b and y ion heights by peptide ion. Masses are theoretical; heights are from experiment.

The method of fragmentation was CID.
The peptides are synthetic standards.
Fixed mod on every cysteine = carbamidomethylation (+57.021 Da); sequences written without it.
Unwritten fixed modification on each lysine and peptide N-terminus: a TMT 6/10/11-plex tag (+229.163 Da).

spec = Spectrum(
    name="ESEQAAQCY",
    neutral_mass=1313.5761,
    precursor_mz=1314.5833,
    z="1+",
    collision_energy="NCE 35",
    ms2=[(446.245,40,"b2"),(575.287,240,"b3"),(612.245,10,"y5"),(703.346,510,"b4"),(740.303,20,"y6"),(774.383,540,"b5"),(845.420,740,"b6"),(956.378,50,"y8"),(973.479,1000,"b7"),(1133.509,410,"b8")]
)

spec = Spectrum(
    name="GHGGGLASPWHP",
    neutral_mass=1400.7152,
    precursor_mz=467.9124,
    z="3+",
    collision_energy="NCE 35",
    ms2=[(212.629,38,"b2++"),(241.140,51,"b3++"),(253.130,51,"y2"),(268.634,89,"y4++"),(269.650,127,"b4++"),(287.192,25,"b1"),(298.161,354,"b5++"),(312.150,38,"y5++"),(347.669,38,"y6++"),(354.703,1000,"b6++"),(390.222,709,"b7++"),(404.211,127,"y7++"),(424.251,215,"b2"),(432.722,203,"y8++"),(433.738,468,"b8++"),(439.209,203,"y3"),(461.233,747,"y9++"),(481.272,51,"b3"),(482.264,76,"b9++"),(489.743,127,"y10++"),(536.262,342,"y4"),(538.294,76,"b4"),(575.304,266,"b10++"),(595.315,152,"b5"),(623.294,532,"y5"),(643.833,329,"b11++"),(694.331,418,"y6"),(708.399,38,"b6"),(779.436,38,"b7"),(807.415,25,"y7"),(864.436,38,"y8"),(866.468,25,"b8"),(921.458,13,"y9")]
)

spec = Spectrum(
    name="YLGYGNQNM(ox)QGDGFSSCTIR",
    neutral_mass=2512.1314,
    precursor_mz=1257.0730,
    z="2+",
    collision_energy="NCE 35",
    ms2=[(393.234,32,"b1"),(506.318,65,"b2"),(636.313,32,"y5"),(723.345,65,"y6"),(726.402,65,"b4"),(783.424,32,"b5"),(897.467,65,"b6"),(927.435,1000,"y8"),(1025.525,65,"b7"),(1042.462,32,"y9"),(1099.484,65,"y10"),(1139.568,97,"b8"),(1227.542,65,"y11"),(1488.621,32,"y13"),(1586.711,323,"b12")]
)

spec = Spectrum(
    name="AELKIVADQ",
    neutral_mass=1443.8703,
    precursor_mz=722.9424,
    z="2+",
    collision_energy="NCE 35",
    ms2=[(301.207,250,"b1"),(333.140,10,"y3"),(430.250,970,"b2"),(432.209,10,"y4"),(508.321,50,"y7++"),(543.334,450,"b3"),(545.293,30,"y5"),(556.876,60,"b6++"),(572.842,30,"y8++"),(592.394,1000,"b7++"),(649.908,40,"b8++"),(900.592,40,"b4"),(902.551,980,"y6"),(1013.676,20,"b5"),(1015.635,620,"y7"),(1144.677,320,"y8")]
)

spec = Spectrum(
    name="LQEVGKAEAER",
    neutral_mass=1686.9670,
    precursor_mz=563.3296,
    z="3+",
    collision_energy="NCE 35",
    ms2=[(175.119,110,"y1"),(188.103,10,"y3++"),(288.143,20,"y5++"),(304.162,20,"y2"),(343.254,80,"b1"),(375.199,200,"y3"),(466.772,20,"y6++"),(471.313,60,"b2"),(495.283,60,"y7++"),(504.241,40,"y4"),(544.817,290,"y8++"),(575.278,30,"y5"),(592.874,150,"b7++"),(600.355,240,"b3"),(609.338,50,"y9++"),(657.395,400,"b8++"),(673.367,240,"y10++"),(692.914,260,"b9++"),(699.424,110,"b4"),(756.445,140,"b5"),(757.435,1000,"b10++"),(989.558,10,"y7")]
)

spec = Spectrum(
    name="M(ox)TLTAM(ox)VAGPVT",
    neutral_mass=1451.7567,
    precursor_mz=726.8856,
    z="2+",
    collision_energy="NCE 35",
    ms2=[(316.187,193,"y3"),(373.208,307,"y4"),(377.206,11,"b1"),(444.245,216,"y5"),(478.253,11,"b2"),(543.314,114,"y6"),(591.337,68,"b3"),(690.349,91,"y7"),(692.385,45,"b4"),(761.386,23,"y8"),(763.422,80,"b5"),(862.434,68,"y9"),(910.458,159,"b6"),(1009.526,591,"b7"),(1080.563,1000,"b8"),(1137.585,886,"b9")]
)

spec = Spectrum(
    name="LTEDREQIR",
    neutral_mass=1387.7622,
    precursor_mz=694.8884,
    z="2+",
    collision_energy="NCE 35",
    ms2=[(288.203,28,"y2"),(343.254,99,"b1"),(351.206,14,"y5++"),(416.262,352,"y3"),(422.740,28,"b5++"),(444.302,42,"b2"),(473.241,14,"y7++"),(487.261,28,"b6++"),(523.765,42,"y8++"),(545.304,394,"y4"),(551.291,56,"b7++"),(573.345,282,"b3"),(607.833,310,"b8++"),(688.371,1000,"b4"),(701.405,366,"y5"),(816.432,155,"y6"),(844.473,70,"b5"),(945.475,28,"y7"),(973.515,253,"b6"),(1046.522,28,"y8"),(1101.574,28,"b7"),(1214.658,268,"b8")]
)

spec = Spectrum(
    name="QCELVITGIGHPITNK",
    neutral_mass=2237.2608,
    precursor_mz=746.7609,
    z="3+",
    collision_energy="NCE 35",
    ms2=[(358.229,10,"b1"),(376.276,70,"y1"),(401.255,50,"y5++"),(469.785,60,"y6++"),(490.319,50,"y2"),(498.295,30,"y7++"),(518.259,10,"b2"),(554.837,10,"y8++"),(583.348,30,"y9++"),(591.366,160,"y3"),(633.872,60,"y10++"),(647.302,40,"b3"),(690.414,50,"y11++"),(704.450,110,"y4"),(719.390,430,"b11++"),(760.386,80,"b4"),(767.916,30,"b12++"),(796.490,30,"y13++"),(801.503,1000,"y5"),(824.458,40,"b13++"),(859.455,170,"b5"),(861.012,30,"y14++"),(874.982,10,"b14++"),(932.003,30,"b15++"),(938.562,40,"y6"),(941.027,30,"y15++"),(972.539,110,"b6"),(995.584,90,"y7"),(1073.586,60,"b7"),(1130.608,70,"b8"),(1165.689,30,"y9"),(1243.692,90,"b9"),(1266.737,10,"y10"),(1300.713,200,"b10"),(1437.772,20,"b11")]
)

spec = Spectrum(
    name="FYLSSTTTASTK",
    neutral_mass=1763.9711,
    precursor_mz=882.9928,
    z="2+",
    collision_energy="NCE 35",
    ms2=[(376.276,230,"y1"),(377.239,390,"b1"),(477.323,170,"y2"),(513.287,40,"y8++"),(540.302,670,"b2"),(564.355,360,"y3"),(635.393,290,"y4"),(653.386,570,"b3"),(736.440,350,"y5"),(740.418,390,"b4"),(827.450,220,"b5"),(837.488,350,"y6"),(928.498,150,"b6"),(938.536,310,"y7"),(1025.568,420,"y8"),(1029.545,160,"b7"),(1112.600,1000,"y9"),(1130.593,130,"b8"),(1201.630,120,"b9"),(1225.684,460,"y10"),(1288.662,100,"b10"),(1388.747,370,"y11"),(1389.710,230,"b11")]
)

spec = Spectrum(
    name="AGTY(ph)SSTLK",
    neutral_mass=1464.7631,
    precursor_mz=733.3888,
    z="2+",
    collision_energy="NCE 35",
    ms2=[(301.207,140,"b1"),(358.229,60,"b2"),(376.276,490,"y1"),(459.276,70,"b3"),(489.360,130,"y2"),(504.254,40,"y6++"),(554.778,30,"y7++"),(583.289,30,"y8++"),(590.407,110,"y3"),(677.440,100,"y4"),(702.306,1000,"b4"),(764.472,80,"y5"),(789.338,30,"b5"),(876.370,50,"b6"),(977.418,30,"b7"),(1007.501,50,"y6"),(1090.502,130,"b8"),(1108.549,110,"y7"),(1165.570,170,"y8")]
)